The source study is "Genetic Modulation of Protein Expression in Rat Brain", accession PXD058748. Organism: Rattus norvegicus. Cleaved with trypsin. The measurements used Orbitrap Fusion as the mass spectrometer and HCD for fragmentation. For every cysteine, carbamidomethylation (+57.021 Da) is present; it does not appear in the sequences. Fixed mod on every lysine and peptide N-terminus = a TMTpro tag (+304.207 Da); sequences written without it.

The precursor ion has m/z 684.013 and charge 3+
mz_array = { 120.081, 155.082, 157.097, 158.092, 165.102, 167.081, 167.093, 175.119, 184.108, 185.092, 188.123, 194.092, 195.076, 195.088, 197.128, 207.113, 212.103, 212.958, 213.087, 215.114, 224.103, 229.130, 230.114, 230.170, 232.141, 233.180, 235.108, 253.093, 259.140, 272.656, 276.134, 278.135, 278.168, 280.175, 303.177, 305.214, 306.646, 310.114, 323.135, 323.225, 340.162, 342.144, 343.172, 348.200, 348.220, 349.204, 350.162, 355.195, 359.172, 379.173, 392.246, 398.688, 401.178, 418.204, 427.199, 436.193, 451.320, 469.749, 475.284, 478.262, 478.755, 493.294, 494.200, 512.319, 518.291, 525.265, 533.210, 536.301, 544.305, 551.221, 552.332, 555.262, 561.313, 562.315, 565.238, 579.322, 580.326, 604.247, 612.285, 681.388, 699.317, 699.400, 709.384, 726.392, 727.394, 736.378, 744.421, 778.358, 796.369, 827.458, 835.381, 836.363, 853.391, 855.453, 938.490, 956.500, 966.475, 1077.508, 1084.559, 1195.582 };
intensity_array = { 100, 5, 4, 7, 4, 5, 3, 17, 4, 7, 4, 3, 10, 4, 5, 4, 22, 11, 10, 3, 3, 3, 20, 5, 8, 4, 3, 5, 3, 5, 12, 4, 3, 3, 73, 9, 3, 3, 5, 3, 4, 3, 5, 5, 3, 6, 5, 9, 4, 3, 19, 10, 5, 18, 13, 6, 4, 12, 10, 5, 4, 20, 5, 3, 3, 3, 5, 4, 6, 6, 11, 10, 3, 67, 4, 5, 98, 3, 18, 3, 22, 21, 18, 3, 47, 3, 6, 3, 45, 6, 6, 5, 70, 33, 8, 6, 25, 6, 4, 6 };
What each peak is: 120.081 immonium F; 155.082 internal GP; 157.097 internal PS-CO; 158.092 y1-NH3; 167.081 internal PS-H2O; 167.093 internal GH-CO; 175.119 y1; 185.092 internal PS; 195.088 internal GH; 207.113 internal SF-CO; 212.103 internal QT-H2O; 215.114 y2-NH3; 230.114 internal QT; 232.141 y2; 235.108 internal SF; 253.093 internal HD; 276.134 internal FQ; 278.135 y5 2+; 303.177 y3; 305.214 tag ion; 306.646 y6 2+; 310.114 internal GHD; 350.162 y7 2+; 355.195 internal LGPS; 379.173 internal PSGH; 392.246 b1; 398.688 y8 2+; 401.178 y4-NH3; 418.204 y4; 427.199 y9 2+; 475.284 b2-H2O; 493.294 b2; 494.200 internal PSGHD; 552.332 a3; 555.262 y5; 562.315 b3-H2O; 565.238 internal PSGHDA; 580.326 b3; 612.285 y6; 699.317 y7; 699.400 a4; 709.384 b4-H2O; 727.394 b4; 778.358 y8-H2O; 796.369 y8; 827.458 a5; 835.381 y9-H2O; 836.363 y9-NH3; 853.391 y9; 855.453 b5; 938.490 b6-H2O; 956.500 b6; 966.475 y10; 1077.508 y11-NH3; 1084.559 b7; 1195.582 y12
Proposed peptides:
1. STSFQTQLGPSGHDAGR, 0.99
PTMs: only the fixed ones; Calculated mass: 2049.0200 Da; Cleavages seen: 16 of 16; Precursor neutral mass: 2049.017 Da; Order taken from the database: none